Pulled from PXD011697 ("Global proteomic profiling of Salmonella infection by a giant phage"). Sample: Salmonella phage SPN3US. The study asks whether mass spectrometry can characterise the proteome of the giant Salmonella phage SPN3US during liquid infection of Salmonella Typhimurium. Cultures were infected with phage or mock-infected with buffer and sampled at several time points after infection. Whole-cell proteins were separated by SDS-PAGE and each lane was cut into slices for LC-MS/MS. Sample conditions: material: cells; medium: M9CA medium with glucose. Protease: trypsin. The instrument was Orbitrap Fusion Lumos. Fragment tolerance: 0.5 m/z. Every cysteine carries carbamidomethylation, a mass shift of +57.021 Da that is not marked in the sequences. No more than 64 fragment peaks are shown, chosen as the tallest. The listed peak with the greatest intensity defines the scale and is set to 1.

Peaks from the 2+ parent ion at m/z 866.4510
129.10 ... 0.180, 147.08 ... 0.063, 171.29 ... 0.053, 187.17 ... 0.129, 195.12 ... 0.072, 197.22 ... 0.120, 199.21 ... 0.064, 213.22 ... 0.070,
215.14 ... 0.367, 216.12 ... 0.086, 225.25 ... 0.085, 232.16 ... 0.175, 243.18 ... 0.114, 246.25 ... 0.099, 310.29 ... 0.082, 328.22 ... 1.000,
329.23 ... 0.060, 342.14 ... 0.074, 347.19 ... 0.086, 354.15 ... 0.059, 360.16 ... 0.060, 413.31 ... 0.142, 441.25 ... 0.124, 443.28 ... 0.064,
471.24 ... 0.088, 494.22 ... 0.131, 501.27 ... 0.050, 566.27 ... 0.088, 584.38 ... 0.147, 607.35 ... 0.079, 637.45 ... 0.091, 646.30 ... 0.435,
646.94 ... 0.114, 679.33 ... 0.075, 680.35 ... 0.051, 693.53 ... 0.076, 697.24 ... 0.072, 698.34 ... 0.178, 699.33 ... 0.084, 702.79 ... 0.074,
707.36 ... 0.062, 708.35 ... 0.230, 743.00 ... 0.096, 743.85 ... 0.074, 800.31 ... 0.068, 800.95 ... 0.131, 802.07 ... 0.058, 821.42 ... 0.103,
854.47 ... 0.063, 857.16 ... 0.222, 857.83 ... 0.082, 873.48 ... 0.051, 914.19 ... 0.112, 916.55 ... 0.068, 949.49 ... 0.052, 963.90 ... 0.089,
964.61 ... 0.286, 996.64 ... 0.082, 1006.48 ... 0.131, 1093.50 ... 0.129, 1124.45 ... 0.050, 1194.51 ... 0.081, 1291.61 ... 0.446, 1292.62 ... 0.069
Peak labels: 232.16 y2 +GR, 347.19 y3 +D, 494.22 y4 +F, 607.35 y5 +L, 821.42 y7 +IT, 949.49 y8 +Q, 1006.48 y9 +G, 1093.50 y10 +S, 1194.51 y11 +T, 1291.61 y12 +P, 646.30 y12(2+), 702.79 y13(2+) +L, 213.22 b2 +[Acetyl]-LG, 328.22 b3 +D, 441.25 b4 +L, 215.14 y2-NH3, 637.45 y12-H2O(2+), 195.12 b2-H2O, 413.31 a4, 698.34 a7, 708.35 y6 or b7-H2O, 1292.62 y12 13C
Ranking:
- [Acetyl]-LGDLPTSGQITLFDGR, likely, 80%
- anything else, long shot, 20%
Neutral mass: 1730.887 Da